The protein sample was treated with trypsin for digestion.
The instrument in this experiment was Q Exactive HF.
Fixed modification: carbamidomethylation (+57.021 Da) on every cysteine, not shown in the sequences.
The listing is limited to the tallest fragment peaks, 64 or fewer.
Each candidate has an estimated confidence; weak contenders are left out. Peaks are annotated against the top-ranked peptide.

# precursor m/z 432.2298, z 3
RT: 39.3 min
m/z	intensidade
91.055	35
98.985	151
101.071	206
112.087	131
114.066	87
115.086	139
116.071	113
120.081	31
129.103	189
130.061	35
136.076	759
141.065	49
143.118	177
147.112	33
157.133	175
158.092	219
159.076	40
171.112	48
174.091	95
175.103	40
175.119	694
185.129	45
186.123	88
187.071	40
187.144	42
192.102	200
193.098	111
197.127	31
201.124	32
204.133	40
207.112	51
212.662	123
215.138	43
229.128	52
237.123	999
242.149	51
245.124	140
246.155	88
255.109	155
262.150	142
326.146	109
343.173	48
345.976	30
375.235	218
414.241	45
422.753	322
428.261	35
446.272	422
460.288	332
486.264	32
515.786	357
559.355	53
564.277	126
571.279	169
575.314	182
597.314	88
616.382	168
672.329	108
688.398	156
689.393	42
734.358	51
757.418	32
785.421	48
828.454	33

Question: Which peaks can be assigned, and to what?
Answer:
- y1+, 175.119
- y2+, 246.155
- y4+, 460.288
- y5+, 575.314
- y6+, 688.398
- y7++, 422.753
- y9++, 515.786
- y10++, 597.314
- y1-NH3+, 158.092
- y2-NH3+, 229.128
- y7-NH3++, 414.241
- a2+, 237.123
- internal LA-CO, 157.133
- internal AD-CO, 159.076
- internal LA, 185.129
- internal AD, 187.071
- internal TL-CO, 187.144
- internal TL-H2O, 197.127
- internal TL, 215.138
- internal ADR, 343.173
- internal RLDT, 486.264
- immonium R-NH3, 112.087
- immonium Y, 136.076

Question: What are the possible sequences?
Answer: TYADRLDTLAR
Confidence: 0.99

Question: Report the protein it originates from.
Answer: Biotin synthase (bioB, A0A1I7NS66, Hyphomicrobium facile), residues 186 to 196 (not unique: other genes encoding it, 1).

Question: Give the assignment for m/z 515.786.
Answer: m/z 515.786 is y9++: the last 9 residues (ADRLDTLAR), charge 2+.

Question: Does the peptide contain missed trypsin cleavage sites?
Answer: Count: 1. Location: after R5.